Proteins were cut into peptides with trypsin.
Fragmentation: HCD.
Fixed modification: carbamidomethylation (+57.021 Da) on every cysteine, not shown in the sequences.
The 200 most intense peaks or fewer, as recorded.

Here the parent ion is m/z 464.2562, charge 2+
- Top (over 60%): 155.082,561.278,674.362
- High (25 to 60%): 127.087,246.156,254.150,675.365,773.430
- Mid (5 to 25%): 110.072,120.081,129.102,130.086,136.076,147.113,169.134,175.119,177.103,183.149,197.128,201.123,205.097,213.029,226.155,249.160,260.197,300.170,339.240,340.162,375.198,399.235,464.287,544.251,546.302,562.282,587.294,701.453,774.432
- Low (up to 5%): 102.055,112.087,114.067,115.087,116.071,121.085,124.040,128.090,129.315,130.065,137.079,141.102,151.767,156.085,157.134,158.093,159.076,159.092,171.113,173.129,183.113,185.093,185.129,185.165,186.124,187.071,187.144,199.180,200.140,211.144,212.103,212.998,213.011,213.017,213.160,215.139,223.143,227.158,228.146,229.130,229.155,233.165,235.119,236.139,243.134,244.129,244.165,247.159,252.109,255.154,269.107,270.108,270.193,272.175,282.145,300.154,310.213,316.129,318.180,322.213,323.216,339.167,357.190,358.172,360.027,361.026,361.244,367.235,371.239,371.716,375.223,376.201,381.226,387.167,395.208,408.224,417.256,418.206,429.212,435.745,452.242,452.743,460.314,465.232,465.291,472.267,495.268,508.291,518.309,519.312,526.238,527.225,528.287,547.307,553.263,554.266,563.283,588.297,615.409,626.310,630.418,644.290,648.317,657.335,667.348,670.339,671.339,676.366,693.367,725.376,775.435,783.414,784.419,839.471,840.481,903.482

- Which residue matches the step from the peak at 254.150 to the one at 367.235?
  Gap: 113.085 | Match: leucine or isoleucine (L/I) | Residue mass: 113.084

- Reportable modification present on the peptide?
  None.

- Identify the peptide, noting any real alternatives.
  1) GPVLWEAR, probability 99%

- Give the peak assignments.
  674.362  y5+
561.278  y4+
155.082  b2+
127.087  a2+
246.156  y2+
773.430  y6+
254.150  b3+
675.365  y5+ 13C
175.119  y1+
562.282  y4+ 13C
226.155  a3+
774.432  y6+ 13C
375.198  y3+
169.134  PV-CO internal
339.240  a4+
197.128  PV internal
544.251  y4-NH3+
300.170  LW internal
156.085  b2+ 13C
158.093  y1-NH3+
236.139  b3-H2O+
185.165  VL-CO internal
676.366  y5+ 13C2
159.092  W immonium
272.175  LW-CO internal
229.130  y2-NH3+
128.090  a2+ 13C
247.159  y2+ 13C
316.129  WE internal
358.172  y3-NH3+
775.435  y6+ 13C2
657.335  y5-NH3+
563.283  y4+ 13C2
255.154  b3+ 13C
367.235  b4+
102.055  E immonium
357.190  y3-H2O+
213.160  VL internal
227.158  a3+ 13C
310.213  PVL internal
376.201  y3+ 13C
228.146  y2-H2O+
429.212  LWE internal
435.745  y7++
387.167  WEA internal
112.087  R-NH3 immonium

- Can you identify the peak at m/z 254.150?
  Identity of m/z 254.150: b3+ - the first 3 residues (GPV), charge 1+.

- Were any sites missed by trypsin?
  Zero missed sites.

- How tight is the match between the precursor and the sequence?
  The calculated value is m/z 464.2560, and the resulting error is +0.5 ppm.